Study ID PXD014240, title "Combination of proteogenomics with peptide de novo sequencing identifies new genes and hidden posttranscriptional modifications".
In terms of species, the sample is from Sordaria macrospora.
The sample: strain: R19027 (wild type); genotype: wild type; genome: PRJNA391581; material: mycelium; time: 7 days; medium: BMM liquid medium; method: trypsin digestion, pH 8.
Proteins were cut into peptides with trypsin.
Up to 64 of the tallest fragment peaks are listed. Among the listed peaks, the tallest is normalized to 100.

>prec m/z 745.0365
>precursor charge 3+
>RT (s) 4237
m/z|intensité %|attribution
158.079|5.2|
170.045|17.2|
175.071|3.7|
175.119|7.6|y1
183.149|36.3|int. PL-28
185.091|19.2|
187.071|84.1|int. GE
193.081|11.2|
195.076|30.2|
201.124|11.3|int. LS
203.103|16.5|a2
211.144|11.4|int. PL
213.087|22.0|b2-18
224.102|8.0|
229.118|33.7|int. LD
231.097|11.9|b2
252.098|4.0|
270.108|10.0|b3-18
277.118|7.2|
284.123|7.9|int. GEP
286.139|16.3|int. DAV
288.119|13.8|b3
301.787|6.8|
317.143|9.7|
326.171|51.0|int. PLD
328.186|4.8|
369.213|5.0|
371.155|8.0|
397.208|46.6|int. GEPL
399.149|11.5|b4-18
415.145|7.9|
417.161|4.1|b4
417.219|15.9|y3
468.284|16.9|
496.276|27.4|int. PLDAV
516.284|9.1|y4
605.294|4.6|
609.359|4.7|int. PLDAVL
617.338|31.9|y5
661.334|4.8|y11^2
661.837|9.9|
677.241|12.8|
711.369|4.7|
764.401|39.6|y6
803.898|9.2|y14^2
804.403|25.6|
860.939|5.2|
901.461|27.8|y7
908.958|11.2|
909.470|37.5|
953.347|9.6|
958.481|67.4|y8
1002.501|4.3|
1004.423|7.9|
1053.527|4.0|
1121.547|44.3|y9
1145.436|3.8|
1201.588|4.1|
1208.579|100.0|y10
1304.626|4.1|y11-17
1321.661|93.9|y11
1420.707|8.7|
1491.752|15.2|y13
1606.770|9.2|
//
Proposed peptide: ETGEPLDAVLSYGHFTVQNR, probability 99%
Chemical formula: C98H149N27O33 | Theoretical neutral mass: 2232.0811 Da | Precursor error: +2.9 ppm | Bond coverage: 15 of 19 | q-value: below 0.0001 | From protein: NADP-dependent oxidoreductase domain-containing protein (SMACR_03307, A0A8S9A1J7) | Residues: 184-203 | Observed mass: 2232.088 Da | Stretches of unproven order: E1-T2, P5-L6, A8-V9, Q18-N19